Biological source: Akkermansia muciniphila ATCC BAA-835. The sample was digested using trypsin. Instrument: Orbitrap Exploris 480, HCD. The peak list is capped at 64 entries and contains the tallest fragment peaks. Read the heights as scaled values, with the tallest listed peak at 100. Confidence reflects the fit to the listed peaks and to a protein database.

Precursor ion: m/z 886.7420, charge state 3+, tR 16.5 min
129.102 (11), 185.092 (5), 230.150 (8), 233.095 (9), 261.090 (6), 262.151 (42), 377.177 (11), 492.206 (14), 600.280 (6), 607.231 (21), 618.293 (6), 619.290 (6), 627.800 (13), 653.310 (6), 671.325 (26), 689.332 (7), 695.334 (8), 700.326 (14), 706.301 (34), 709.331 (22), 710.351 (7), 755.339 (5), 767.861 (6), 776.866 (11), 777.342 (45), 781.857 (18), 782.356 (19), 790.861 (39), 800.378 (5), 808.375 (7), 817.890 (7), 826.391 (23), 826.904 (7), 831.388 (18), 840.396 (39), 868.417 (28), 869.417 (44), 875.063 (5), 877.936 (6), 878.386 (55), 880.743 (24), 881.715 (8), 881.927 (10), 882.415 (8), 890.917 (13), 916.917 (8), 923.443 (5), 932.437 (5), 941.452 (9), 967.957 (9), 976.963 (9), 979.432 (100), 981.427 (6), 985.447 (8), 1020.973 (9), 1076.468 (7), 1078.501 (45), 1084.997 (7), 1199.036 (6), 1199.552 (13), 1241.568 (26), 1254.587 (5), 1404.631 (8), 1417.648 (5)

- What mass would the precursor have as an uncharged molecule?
  From (m/z − 1.00728) × 3 we get 2657.204 Da.

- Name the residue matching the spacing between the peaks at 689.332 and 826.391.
  Spacing 137.059 -> histidine (H), residue mass 137.059.

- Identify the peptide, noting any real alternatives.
  1. EMTKQAHKDGQYYVTTAVDDDSR - 0.99

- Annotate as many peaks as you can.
  979.43 → y9
878.39 → y8
1078.50 → y10
777.34 → y7
262.15 → y2
840.40 → b14^2+
790.86 → b13^2+
706.30 → y6
671.33 → b6-H2O
1241.57 → y11
880.74 → precursor-H2O^3+
826.39 → b7
709.33 → b12^2+
607.23 → y5
782.36 → b13-NH3^2+
781.86 → b13-H2O^2+
831.39 → b14-H2O^2+
492.21 → y4
700.33 → b12-H2O^2+
890.92 → b15^2+
1199.55 → y21^2+
627.80 → b11^2+
377.18 → y3
233.10 → a2
976.96 → b17^2+
967.96 → b17-H2O^2+
941.45 → b16^2+
1020.97 → y18^2+
230.15 → int(TK)
916.92 → y16^2+
882.42 → b15-NH3^2+
1404.63 → y12
985.45 → y17^2+
1085.00 → y19^2+
808.38 → b7-H2O
689.33 → b6
261.09 → b2
619.29 → b11-NH3^2+
600.28 → b5-H2O
1199.04 → b21^2+
618.29 → b5
932.44 → b16-H2O^2+
1254.59 → b11
1417.65 → b12

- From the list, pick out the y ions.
  y2, y3, y4, y5, y6, y7, y8, y9, y10, y11, y12, y16, y17, y18, y19 and y21.

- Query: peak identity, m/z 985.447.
  m/z: 985.447 | Ion: y17^2+ | Description: the last 17 residues (HKDGQYYVTTAVDDDSR), charge 2+